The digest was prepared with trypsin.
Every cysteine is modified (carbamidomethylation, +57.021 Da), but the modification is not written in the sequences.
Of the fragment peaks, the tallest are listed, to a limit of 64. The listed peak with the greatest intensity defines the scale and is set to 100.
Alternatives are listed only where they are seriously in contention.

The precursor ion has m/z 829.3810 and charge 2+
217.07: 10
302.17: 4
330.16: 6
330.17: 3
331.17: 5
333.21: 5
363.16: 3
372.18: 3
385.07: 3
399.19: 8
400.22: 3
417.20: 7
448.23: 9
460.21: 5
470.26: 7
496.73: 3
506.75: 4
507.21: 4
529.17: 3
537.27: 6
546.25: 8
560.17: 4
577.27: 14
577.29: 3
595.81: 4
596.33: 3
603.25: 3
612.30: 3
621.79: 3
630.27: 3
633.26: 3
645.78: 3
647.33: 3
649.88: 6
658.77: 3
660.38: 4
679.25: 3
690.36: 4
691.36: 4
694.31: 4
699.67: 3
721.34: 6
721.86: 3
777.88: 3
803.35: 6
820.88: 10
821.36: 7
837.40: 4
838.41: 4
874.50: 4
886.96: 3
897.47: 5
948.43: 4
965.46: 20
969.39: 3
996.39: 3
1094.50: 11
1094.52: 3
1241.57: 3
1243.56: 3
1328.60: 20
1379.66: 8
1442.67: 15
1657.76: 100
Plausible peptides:
1) SELSFEQM(ox)LEDSVK, probability 99%
Mods: oxidation on M8
Formula: C70H112N16O28S
Calculated monoisotopic mass: 1656.7553 Da
Precursor error: -4.7 ppm
Matched intensity: 58%
Bonds covered: 10 of 13
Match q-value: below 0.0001
Stretches of unproven order: S1-E2, S12-K14
Peak annotations:
302.17 a3
330.16 b3
333.21 y3
399.19 b4-H2O
417.20 b4
448.23 y4
546.25 b5-H2O
577.27 y5
690.36 y6
721.34 y12^2
803.35 b7-H2O
820.88 p-NH3^2
821.36 b7
837.40 y7
948.43 y8-NH3
965.46 y8
1094.50 y9
1241.57 y10
1328.60 y11
1657.76 p